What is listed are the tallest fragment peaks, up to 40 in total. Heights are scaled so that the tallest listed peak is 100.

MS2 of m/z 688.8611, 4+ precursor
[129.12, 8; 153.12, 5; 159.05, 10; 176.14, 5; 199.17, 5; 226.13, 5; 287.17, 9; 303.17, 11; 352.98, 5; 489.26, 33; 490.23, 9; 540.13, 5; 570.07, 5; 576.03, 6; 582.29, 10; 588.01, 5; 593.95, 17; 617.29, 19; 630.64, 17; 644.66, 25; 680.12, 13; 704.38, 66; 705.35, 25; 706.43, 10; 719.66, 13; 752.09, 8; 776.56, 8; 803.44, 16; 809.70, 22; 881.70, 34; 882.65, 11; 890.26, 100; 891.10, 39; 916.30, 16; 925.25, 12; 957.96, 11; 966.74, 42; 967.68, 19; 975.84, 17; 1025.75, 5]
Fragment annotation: 704.38 [y7], 966.74 [b19-18(2+)], 881.70 [b17(2+)], 489.26 [y5], 705.35 [y7 iso1], 809.70 [b15(2+)], 617.29 [y6], 975.84 [b19(2+)], 803.44 [y8], 925.25 [b18(2+)], 303.17 [y3], 490.23 [y5 iso1], 752.09 [b14(2+)], 540.13 [b15(3+)], 352.98 [y7(2+)], 226.13 [b2]
ID: KPPVTLPRPTSLSQDSGSTVSQGEAGR 0.99
Formula: C115H194N36O42 | Mass error: +0.1 ppm | Bond coverage: 10 of 26 | From protein: RIKEN cDNA 2900026A02 gene (2900026A02Rik, A0A1B0GR85) | Position in protein: 192-218 | Species: Mus musculus | Precursor neutral mass: 2751.415 Da | Order not fixed by the main ion series: K1-P2, P3-Q14, S16-G17, G23-E24, A25-R27

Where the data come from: The material is from Mus musculus. Digest: trypsin. Fragmentation was carried out by HCD, with Orbitrap Fusion as the instrument. MS2 resolution: low (0.5 m/z tolerance).